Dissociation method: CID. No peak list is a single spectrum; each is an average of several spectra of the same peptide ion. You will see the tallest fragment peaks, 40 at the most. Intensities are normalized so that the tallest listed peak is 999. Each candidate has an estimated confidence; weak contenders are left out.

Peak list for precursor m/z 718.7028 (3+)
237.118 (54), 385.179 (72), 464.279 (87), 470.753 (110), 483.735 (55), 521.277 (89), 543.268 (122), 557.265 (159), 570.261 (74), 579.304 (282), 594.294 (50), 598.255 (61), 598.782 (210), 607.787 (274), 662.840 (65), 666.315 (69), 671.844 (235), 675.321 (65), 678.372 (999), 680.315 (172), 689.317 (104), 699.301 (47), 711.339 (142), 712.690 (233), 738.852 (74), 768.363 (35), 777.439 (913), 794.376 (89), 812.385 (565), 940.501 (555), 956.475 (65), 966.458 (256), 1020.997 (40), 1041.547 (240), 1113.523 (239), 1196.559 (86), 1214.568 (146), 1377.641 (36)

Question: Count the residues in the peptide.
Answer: Residues: 19.

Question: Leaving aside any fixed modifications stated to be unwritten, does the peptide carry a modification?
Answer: No reportable modification.

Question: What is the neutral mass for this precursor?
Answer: 2153.087 Da. Working: subtract the proton mass 1.00728 from the m/z, then multiply by 3.

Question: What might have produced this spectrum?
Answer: LEMSHLTPGFTYVVDFVAK
Match confidence: 99%

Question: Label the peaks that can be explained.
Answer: 464.279 = y4+, 470.753 = y8++, 483.735 = b9++, 521.277 = y9++, 557.265 = b10++, 570.261 = a5+, 579.304 = y5+, 598.255 = b5+, 598.782 = b11-H2O++, 607.787 = b11++, 662.840 = y12-H2O++, 671.844 = y12++, 678.372 = y6+, 680.315 = b12-H2O++, 689.317 = b12++, 711.339 = b6+, 712.690 = prec-H2O+++, 738.852 = b13++, 777.439 = y7+, 794.376 = b7-H2O+, 812.385 = b7+, 940.501 = y8+, 956.475 = y17++, 966.458 = b9+, 1020.997 = y18++, 1041.547 = y9+, 1113.523 = b10+, 1196.559 = b11-H2O+, 1214.568 = b11+, 1377.641 = b12+

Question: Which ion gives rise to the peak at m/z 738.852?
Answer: m/z 738.852 represents b13++, namely the first 13 residues (LEMSHLTPGFTYV), charge 2+.

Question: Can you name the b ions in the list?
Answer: b5, b6, b7, b9, b10, b11, b12 and b13.

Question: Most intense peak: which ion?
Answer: m/z 678.372 is y6+: the last 6 residues (VDFVAK), charge 1+.

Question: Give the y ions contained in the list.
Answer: y4, y5, y6, y7, y8, y9, y12, y17 and y18.